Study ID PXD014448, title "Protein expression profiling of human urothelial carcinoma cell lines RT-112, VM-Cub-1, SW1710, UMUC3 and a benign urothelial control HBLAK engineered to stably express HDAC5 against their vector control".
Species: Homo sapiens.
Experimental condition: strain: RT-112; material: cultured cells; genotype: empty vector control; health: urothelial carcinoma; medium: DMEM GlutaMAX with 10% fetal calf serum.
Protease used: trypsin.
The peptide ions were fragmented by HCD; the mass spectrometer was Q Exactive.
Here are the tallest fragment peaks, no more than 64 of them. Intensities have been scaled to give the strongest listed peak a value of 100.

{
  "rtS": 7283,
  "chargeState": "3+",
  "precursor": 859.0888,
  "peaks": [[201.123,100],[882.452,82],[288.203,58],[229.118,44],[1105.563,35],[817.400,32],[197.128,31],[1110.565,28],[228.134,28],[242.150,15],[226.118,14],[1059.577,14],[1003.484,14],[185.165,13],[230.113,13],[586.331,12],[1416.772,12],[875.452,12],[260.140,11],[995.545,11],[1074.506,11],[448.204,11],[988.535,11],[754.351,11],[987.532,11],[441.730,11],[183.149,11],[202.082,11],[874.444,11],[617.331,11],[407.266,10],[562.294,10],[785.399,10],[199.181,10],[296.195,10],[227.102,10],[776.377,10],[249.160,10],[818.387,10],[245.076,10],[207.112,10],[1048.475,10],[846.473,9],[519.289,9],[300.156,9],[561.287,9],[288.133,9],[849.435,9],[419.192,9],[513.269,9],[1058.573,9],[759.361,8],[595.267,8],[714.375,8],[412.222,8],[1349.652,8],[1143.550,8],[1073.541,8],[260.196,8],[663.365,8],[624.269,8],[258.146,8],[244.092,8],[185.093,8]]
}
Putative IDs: {"WTPSFSSITSANSVDLPAC(cam)FFLK": "fairly confident"}
Monoisotopic mass: 2574.2465 Da
Error: -0.7 ppm
Matched intensity: 20%
Backbone bonds with an ion: 7 of 22
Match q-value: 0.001
From protein: Mediator of RNA polymerase II transcription subunit 1 (MED1, Q15648)
Protein positions: 284-306
Order taken from the database: W1-T2, P3-V14, A18-F20, L22-K23
Annotated peaks: a2 at 260.140, y2 at 260.196, b2 at 288.133, y3 at 407.266, int PSFS at 419.192, y7++ at 441.730, y14-NH3++ at 776.377, y6 at 785.399, y7 at 882.452, y8 at 995.545, y9 at 1110.565